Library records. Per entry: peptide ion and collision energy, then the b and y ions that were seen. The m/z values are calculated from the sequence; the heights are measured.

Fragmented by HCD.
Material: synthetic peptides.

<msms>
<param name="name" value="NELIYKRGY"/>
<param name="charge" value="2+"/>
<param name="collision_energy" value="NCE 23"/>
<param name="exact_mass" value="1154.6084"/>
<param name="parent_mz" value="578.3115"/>
<msms>
<pt mz="182.081" intensity="4" ann="y1"/>
<pt mz="244.093" intensity="70" ann="b2"/>
<pt mz="357.177" intensity="76" ann="b3"/>
<pt mz="395.204" intensity="14" ann="y3"/>
<pt mz="400.227" intensity="3" ann="y6++"/>
<pt mz="456.769" intensity="86" ann="y7++"/>
<pt mz="459.264" intensity="15" ann="b7++"/>
<pt mz="470.261" intensity="24" ann="b4"/>
<pt mz="487.775" intensity="5" ann="b8++"/>
<pt mz="521.290" intensity="16" ann="y8++"/>
<pt mz="523.299" intensity="17" ann="y4"/>
<pt mz="633.324" intensity="5" ann="b5"/>
<pt mz="686.362" intensity="100" ann="y5"/>
<pt mz="799.446" intensity="89" ann="y6"/>
<pt mz="912.530" intensity="62" ann="y7"/>
</msms>
</msms>

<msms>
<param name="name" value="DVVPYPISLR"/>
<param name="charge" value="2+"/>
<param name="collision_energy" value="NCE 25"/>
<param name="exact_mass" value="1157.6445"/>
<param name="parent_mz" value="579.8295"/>
<msms>
<pt mz="175.119" intensity="1" ann="y1"/>
<pt mz="215.103" intensity="62" ann="b2"/>
<pt mz="288.203" intensity="1" ann="y2"/>
<pt mz="293.190" intensity="4" ann="y5++"/>
<pt mz="314.171" intensity="19" ann="b3"/>
<pt mz="374.721" intensity="2" ann="y6++"/>
<pt mz="375.235" intensity="1" ann="y3"/>
<pt mz="411.224" intensity="1" ann="b4"/>
<pt mz="423.248" intensity="63" ann="y7++"/>
<pt mz="472.782" intensity="25" ann="y8++"/>
<pt mz="488.319" intensity="1" ann="y4"/>
<pt mz="574.287" intensity="1" ann="b5"/>
<pt mz="585.372" intensity="31" ann="y5"/>
<pt mz="748.435" intensity="4" ann="y6"/>
<pt mz="845.488" intensity="100" ann="y7"/>
<pt mz="944.556" intensity="4" ann="y8"/>
</msms>
</msms>

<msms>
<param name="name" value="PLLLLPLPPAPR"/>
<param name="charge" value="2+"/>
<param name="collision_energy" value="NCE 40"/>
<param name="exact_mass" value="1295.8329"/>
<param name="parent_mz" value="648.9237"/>
<msms>
<pt mz="175.119" intensity="17" ann="y1"/>
<pt mz="211.144" intensity="78" ann="b2"/>
<pt mz="272.172" intensity="6" ann="y2"/>
<pt mz="324.228" intensity="79" ann="b3"/>
<pt mz="437.312" intensity="20" ann="b4"/>
<pt mz="440.262" intensity="3" ann="y4"/>
<pt mz="537.314" intensity="18" ann="y5"/>
<pt mz="650.398" intensity="4" ann="y6"/>
<pt mz="747.451" intensity="100" ann="y7"/>
<pt mz="860.535" intensity="25" ann="y8"/>
<pt mz="973.619" intensity="14" ann="y9"/>
<pt mz="1086.703" intensity="11" ann="y10"/>
<pt mz="1199.787" intensity="2" ann="y11"/>
</msms>
</msms>

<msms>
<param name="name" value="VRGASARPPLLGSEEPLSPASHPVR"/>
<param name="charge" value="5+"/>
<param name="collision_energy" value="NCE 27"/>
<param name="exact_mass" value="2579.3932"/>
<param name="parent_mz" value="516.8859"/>
<msms>
<pt mz="175.119" intensity="4" ann="y1"/>
<pt mz="186.124" intensity="1" ann="y3++"/>
<pt mz="254.653" intensity="1" ann="y4++"/>
<pt mz="255.145" intensity="1" ann="y7+++"/>
<pt mz="256.177" intensity="1" ann="b2"/>
<pt mz="265.824" intensity="1" ann="b8+++"/>
<pt mz="284.156" intensity="2" ann="y8+++"/>
<pt mz="298.175" intensity="16" ann="b9+++"/>
<pt mz="333.688" intensity="3" ann="y6++"/>
<pt mz="349.706" intensity="4" ann="b7++"/>
<pt mz="354.201" intensity="80" ann="y10+++"/>
<pt mz="371.240" intensity="17" ann="y3"/>
<pt mz="382.214" intensity="40" ann="y7++"/>
<pt mz="392.572" intensity="1" ann="b12+++"/>
<pt mz="398.233" intensity="2" ann="b8++"/>
<pt mz="425.730" intensity="56" ann="y8++"/>
<pt mz="482.272" intensity="12" ann="y9++"/>
<pt mz="503.301" intensity="39" ann="b10++"/>
<pt mz="507.611" intensity="1" ann="b15+++"/>
<pt mz="508.299" intensity="5" ann="y4"/>
<pt mz="530.799" intensity="100" ann="y10++"/>
<pt mz="559.843" intensity="33" ann="b11++"/>
<pt mz="588.354" intensity="48" ann="b12++"/>
<pt mz="595.320" intensity="11" ann="y11++"/>
<pt mz="595.331" intensity="11" ann="y5"/>
<pt mz="631.870" intensity="38" ann="b13++"/>
<pt mz="659.841" intensity="2" ann="y12++"/>
<pt mz="666.368" intensity="5" ann="y6"/>
<pt mz="696.391" intensity="91" ann="b14++"/>
<pt mz="698.406" intensity="1" ann="b7"/>
<pt mz="703.357" intensity="1" ann="y13++"/>
<pt mz="731.868" intensity="2" ann="y14++"/>
<pt mz="760.913" intensity="72" ann="b15++"/>
<pt mz="763.421" intensity="24" ann="y7"/>
<pt mz="850.453" intensity="16" ann="y8"/>
<pt mz="865.981" intensity="1" ann="b17++"/>
<pt mz="963.537" intensity="2" ann="y9"/>
</msms>
</msms>